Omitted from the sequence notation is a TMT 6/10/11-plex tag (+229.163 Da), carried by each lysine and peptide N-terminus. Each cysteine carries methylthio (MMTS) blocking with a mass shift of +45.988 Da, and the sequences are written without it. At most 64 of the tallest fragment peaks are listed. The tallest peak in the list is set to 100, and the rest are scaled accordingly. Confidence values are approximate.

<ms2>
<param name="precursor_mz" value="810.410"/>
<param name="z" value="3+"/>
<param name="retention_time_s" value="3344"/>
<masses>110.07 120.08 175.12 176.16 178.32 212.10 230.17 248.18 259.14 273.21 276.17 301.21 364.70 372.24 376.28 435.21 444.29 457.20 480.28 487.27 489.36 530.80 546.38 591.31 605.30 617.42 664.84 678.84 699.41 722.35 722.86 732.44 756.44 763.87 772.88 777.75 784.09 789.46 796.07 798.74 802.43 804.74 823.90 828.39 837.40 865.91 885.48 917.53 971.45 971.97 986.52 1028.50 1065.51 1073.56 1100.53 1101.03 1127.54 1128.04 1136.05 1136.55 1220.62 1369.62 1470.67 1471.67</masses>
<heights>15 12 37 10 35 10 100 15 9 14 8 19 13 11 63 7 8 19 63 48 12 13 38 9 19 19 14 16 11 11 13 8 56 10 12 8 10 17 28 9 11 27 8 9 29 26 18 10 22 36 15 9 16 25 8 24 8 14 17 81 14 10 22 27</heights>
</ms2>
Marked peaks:
  120.08 F immonium
  175.12 y1
  212.10 internal-PN
  230.17 tag ion
  259.14 y2-NH3
  273.21 a1
  276.17 y2
  301.21 b1
  372.24 b2
  480.28 b5++
  487.27 b3
  530.80 b6++
  605.30 b7++
  678.84 b8++
  699.41 y6
  722.35 b9++
  722.86 b9++ 13C
  756.44 y7
  763.87 b10-H2O++
  772.88 b10++
  804.74 precursor-NH3+++
  828.39 b11-H2O++
  837.40 b11++
  865.91 b12++
  885.48 y8
  971.45 b14++
  986.52 y9
  1073.56 y10
  1220.62 y11
  1369.62 y12
  1470.67 y13
  1471.67 y13 13C
Ranking: {"AADKDTCFSTEGPNLVTR": 0.99}
Calculated mass: 2428.2132 Da
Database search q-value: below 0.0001
Protein match: Albumin (Alb, P07724)
Taxon: Mus musculus
Order not shown by the fragments: K4-D5, P13-N14, L15-V16

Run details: The sample is from Mus musculus. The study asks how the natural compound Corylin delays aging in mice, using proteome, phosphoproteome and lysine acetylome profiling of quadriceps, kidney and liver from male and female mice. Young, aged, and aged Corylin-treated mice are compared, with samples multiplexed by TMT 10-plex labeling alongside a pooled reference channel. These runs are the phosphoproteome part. Proteolytic enzyme: trypsin. Instrument: Orbitrap Fusion Lumos.